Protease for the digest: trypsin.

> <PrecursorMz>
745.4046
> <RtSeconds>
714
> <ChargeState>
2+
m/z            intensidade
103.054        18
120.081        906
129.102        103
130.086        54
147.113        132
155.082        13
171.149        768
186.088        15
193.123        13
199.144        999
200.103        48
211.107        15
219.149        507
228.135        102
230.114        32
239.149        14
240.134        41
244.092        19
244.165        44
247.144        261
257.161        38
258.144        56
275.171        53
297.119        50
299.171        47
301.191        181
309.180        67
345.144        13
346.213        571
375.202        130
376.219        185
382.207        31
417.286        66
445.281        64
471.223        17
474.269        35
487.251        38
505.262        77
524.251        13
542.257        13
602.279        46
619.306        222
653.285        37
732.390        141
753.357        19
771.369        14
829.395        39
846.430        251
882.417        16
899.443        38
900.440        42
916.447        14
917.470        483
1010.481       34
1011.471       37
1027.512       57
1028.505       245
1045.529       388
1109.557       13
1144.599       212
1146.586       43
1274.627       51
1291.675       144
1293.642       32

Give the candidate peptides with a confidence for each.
{"VVFVQANLNETQK": "firm"}

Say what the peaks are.
y1: 147.11
y2: 275.17
y3: 376.22
y4: 505.26
y5: 619.31
y6: 732.39
y7: 846.43
y8: 917.47
y9: 1045.53
y10: 1144.60
y11: 1291.68
b2: 199.14
b3: 346.21
b4: 445.28
y1-H2O: 129.10
y1-NH3: 130.09
y2-H2O: 257.16
y2-NH3: 258.14
y4-H2O: 487.25
y5-NH3: 602.28
y8-NH3: 900.44
y9-H2O: 1027.51
y9-NH3: 1028.51
a2: 171.15
a4: 417.29
internal-AN: 186.09
internal-QA: 200.10
internal-VF-CO: 219.15
internal-VQ: 228.14
internal-TQ: 230.11
internal-NE: 244.09
internal-VF: 247.14
internal-VQA: 299.17
internal-NET: 345.14
internal-FVQ: 375.20
internal-NLNE: 471.22
internal-VFVQ: 474.27
immonium F: 120.08

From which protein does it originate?
UDP-glucose 4-epimerase (galE, A0AAE7TRJ3, Helicobacter pylori), residues 53 to 65.